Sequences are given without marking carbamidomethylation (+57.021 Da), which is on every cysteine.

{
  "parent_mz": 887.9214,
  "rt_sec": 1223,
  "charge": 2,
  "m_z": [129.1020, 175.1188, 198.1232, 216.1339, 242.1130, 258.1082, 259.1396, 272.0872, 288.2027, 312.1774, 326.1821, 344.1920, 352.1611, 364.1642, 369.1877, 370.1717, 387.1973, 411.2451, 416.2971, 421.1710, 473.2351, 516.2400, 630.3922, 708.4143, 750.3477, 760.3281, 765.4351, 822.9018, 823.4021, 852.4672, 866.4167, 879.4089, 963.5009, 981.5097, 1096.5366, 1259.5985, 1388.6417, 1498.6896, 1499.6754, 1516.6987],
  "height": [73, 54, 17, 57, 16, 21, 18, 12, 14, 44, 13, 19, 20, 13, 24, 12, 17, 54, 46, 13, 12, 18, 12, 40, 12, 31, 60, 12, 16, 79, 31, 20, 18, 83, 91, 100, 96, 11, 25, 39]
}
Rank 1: [Carbamyl]-SKQEYDESGPSIVHR
Probability: 0.99
Formula: C74H115N23O28
Precursor mass error: +0.0 ppm
Bond coverage: 12 of 14
Precursor neutral mass: 1773.828 Da
Peak assignments: 1259.5985 y11+; 1388.6417 y12+; 1096.5366 y10+; 981.5097 y9+; 852.4672 y8+; 765.4351 y7+; 175.1188 y1+; 411.2451 y3+; 312.1774 y2+; 708.4143 y6+; 1516.6987 y13+; 1499.6754 y13-NH3+; 369.1877 b3-H2O+; 258.1082 int(QE); 879.4089 p-NH3++; 259.1396 b2+; 516.2400 b4+; 963.5009 y9-H2O+; 387.1973 b3+; 823.4021 y14++ 13C; 242.1130 b2-NH3+; 421.1710 int(QEY); 822.9018 y14++; 370.1717 b3-NH3+; 750.3477 y13-NH3++; 1498.6896 y13-H2O+

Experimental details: The sample was sourced from Homo sapiens. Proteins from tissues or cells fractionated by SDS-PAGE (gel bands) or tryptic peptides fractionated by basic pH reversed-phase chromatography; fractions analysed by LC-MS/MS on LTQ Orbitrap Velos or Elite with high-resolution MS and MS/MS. Conditions of this sample: clinical group: histologically normal; time: adult; material: natural killer cells; extract: basic reversed-phase peptide fractionation; method: basic reversed-phase fractionation, LTQ Orbitrap Elite; fraction: 15. Fragmentation used: HCD.